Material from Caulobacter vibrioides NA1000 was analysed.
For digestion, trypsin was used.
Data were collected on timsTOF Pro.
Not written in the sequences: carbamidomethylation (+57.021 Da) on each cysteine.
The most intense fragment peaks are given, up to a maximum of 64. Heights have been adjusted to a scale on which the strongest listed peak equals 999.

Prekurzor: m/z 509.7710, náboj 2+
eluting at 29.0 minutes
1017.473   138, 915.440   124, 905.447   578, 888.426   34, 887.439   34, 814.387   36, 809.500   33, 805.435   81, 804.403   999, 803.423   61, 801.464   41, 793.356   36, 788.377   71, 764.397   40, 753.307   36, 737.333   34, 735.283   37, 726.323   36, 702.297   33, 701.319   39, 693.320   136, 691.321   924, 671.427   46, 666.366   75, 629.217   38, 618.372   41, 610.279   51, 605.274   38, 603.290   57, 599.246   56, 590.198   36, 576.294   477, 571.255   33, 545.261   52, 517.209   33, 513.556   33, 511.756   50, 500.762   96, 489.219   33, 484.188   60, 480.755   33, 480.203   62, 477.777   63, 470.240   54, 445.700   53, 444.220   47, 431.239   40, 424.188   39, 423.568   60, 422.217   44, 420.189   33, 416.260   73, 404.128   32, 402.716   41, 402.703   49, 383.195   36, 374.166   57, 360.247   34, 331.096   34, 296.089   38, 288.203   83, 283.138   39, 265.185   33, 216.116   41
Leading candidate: ITLDCQLR (99%)
Calculated monoisotopic mass: 1017.5277 Da; Error: -0.3 ppm; Matched intensity: 58%; Bonds covered: 6 of 7; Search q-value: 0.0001; Taxon: Caulobacter vibrioides; Order not shown by the fragments: L7-R8
Identified fragments: 288.203 = y(2), 402.703 = y(6)++, 416.260 = y(3), 444.220 = y(7)-H2O++, 500.762 = precursor-H2O++, 517.209 = int. LDCQ, 576.294 = y(4), 603.290 = b(5), 691.321 = y(5), 804.403 = y(6), 887.439 = y(7)-H2O, 888.426 = y(7)-NH3, 905.447 = y(7)